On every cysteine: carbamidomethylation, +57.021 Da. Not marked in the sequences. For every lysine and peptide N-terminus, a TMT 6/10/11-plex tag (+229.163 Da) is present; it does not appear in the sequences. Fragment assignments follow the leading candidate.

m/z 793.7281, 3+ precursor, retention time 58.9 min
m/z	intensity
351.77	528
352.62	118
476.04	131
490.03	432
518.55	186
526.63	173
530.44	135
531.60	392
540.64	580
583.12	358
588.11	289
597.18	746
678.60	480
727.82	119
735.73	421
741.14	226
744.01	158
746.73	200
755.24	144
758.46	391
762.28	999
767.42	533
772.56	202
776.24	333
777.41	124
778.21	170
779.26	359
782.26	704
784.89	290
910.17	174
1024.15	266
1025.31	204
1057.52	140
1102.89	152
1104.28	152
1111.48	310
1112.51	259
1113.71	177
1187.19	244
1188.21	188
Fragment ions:
ion	m/z
y(8)	910.17
b(2)++	351.77
b(4)++	490.03
b(5)++	540.64
b(6)++	597.18
b(7)++	678.60
b(8)++	735.73
b(15)++	1102.89
y(7)-NH3	778.21
Putative peptide: KDFETLYNDCTNASSR - high, 85%
Modifications: only the fixed ones
Bonds covered: 7 of 15
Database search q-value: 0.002
Source protein: Dachshund homolog 1 (DACH1, Q9UI36)
Position in protein: 270-285
Organism: Homo sapiens
Measured neutral mass: 2378.162 Da

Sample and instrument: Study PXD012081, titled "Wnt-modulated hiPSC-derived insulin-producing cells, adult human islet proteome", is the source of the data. Source species: Homo sapiens. Recorded for this sample: run type: fraction series; material: hiPSC-derived pancreatic endocrine cells and adult pancreatic islets (mixed in TMT pool); extract: basic pH reversed-phase peptide fraction. The sample was digested using trypsin. Instrument = Orbitrap Fusion; fragmentation = CID. Expect fragment mass errors of up to 0.5 m/z.